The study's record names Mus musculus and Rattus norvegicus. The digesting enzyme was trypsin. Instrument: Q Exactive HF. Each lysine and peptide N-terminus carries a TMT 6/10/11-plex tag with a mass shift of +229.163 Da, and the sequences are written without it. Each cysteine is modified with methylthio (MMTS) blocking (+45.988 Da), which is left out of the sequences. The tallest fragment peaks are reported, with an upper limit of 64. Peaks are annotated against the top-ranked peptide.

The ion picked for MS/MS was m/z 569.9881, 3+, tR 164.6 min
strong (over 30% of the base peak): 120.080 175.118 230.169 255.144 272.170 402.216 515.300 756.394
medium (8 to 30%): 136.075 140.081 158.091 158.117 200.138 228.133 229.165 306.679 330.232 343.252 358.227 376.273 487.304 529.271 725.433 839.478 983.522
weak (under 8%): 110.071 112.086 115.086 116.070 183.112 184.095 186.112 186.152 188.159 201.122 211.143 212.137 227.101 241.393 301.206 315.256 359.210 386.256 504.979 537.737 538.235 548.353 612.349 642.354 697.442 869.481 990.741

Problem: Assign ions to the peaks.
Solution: 175.118: y1 | 272.170: y2 | 529.271: y4 | 642.354: y5 | 756.394: y6 | 869.481: y7 | 983.522: y8 | 402.216: b2 | 515.300: b3 | 612.349: b4 | 725.433: b5 | 839.478: b6 | 158.091: y1-NH3 | 255.144: y2-NH3 | 487.304: a3 | 697.442: a5 | 200.138: int(LN-CO) | 211.143: int(LP) | 227.101: int(EP) | 228.133: int(LN) | 112.086: imm R-NH3 | 230.169: whole tag

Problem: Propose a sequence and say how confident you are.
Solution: GDLPLNINIQEPR
How sure: very strong, 99%
Competing matches: nothing close

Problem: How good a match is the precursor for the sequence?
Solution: theoretical_mz=569.9912; error=-5.5 ppm.

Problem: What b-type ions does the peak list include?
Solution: b2, b3, b4, b5 and b6.